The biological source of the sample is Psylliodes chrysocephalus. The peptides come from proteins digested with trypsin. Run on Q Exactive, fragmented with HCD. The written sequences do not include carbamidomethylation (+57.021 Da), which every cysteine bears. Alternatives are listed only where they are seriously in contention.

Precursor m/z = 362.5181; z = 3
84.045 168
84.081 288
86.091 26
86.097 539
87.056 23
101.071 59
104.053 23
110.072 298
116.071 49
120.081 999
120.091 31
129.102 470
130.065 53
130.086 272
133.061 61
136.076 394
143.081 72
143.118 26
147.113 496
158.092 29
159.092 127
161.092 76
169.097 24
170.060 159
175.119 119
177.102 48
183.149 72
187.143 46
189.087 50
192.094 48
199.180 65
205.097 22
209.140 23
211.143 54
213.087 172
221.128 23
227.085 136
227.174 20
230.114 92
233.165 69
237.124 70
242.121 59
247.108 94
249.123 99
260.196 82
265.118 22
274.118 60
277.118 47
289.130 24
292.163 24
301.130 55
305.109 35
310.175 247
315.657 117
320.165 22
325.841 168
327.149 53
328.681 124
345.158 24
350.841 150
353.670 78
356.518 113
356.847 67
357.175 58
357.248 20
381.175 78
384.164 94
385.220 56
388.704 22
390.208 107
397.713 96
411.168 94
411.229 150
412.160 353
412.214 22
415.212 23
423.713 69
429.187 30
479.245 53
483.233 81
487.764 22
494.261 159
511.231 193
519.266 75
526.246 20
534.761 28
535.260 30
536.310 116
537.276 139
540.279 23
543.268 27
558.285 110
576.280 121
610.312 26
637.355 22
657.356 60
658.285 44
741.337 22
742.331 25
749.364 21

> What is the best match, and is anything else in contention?
QYHVFTYK, high, 99%

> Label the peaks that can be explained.
  84.045 immonium Q-NH3
  84.081 immonium K-NH3
  101.071 a1
  110.072 immonium H
  120.081 immonium F
  129.102 y1-H2O
  130.086 y1-NH3
  136.076 immonium Y
  147.113 y1
  221.128 internal FT-CO
  237.124 internal TY-CO
  247.108 internal TY-H2O
  249.123 internal FT
  265.118 internal TY
  274.118 b2-H2O
  292.163 y2-H2O
  301.130 internal YH
  310.175 y2
  356.518 parent-H2O³⁺
  388.704 y6-H2O²⁺
  397.713 y6²⁺
  412.160 b3-NH3
  429.187 b3
  479.245 y7²⁺
  511.231 b4-NH3
  540.279 y4-H2O
  657.356 y5

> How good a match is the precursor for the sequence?
Using the theoretical m/z of 362.5187, one obtains an error of -1.6 ppm.